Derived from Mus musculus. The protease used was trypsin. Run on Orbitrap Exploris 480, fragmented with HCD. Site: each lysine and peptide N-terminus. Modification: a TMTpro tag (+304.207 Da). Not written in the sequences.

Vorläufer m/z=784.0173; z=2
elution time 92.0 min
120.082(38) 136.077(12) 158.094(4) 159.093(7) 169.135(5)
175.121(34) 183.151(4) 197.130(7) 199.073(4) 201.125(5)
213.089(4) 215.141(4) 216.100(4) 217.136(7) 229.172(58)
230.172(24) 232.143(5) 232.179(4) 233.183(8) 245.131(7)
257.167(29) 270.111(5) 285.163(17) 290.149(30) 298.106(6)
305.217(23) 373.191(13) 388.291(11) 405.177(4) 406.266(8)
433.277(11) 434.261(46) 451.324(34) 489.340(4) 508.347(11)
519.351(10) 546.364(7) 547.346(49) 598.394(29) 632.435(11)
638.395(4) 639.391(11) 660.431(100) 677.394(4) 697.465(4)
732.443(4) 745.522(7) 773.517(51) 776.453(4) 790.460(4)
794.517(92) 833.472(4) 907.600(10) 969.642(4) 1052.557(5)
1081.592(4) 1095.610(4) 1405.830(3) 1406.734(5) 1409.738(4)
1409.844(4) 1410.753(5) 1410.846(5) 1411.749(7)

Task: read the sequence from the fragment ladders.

The precursor m/z of 784.0173 at charge 2+ translates to a neutral mass of 1566.020 Da.

y ions read from the C-terminal end; the starting point is water plus a proton (19.018):
y1 451.324: +432.306 = K(+304.21)
y2 598.394: +147.070 = F
y3 697.465: +99.071 = V
y4 794.517: +97.052 = P
y5 907.600: +113.083 = L/I
How far from the last y ion to MH+? 659.43 = an open gap

b ions read from the N-terminal end; the starting point is a proton (1.007):
b1 434.261: +433.254 = E with the terminal +304.21
b2 547.346: +113.085 = L/I
b3 660.431: +113.085 = L/I
b4 773.517: +113.086 = L/I
b6 969.642: +196.125 = possibly P + V
Difference between MH+ less water and the last b ion: 579.37 = possibly F + K(+304.21)

This spectrum was matched to EILIPVFK, which has a computed mass of 1566.004 Da. Telling L from I takes more than these masses.

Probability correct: 99%
Interpreted peaks:
- Imm-F, 120.082
- int(PV-28), 169.135
- int(PV), 197.130
- tag ion, 305.217
- a1, 406.266
- b1, 434.261
- y1, 451.324
- a2, 519.351
- b2, 547.346
- y2, 598.394
- a3, 632.435
- b3, 660.431
- y3, 697.465
- a4, 745.522
- b4, 773.517
- y4, 794.517
- y5, 907.600
- b6, 969.642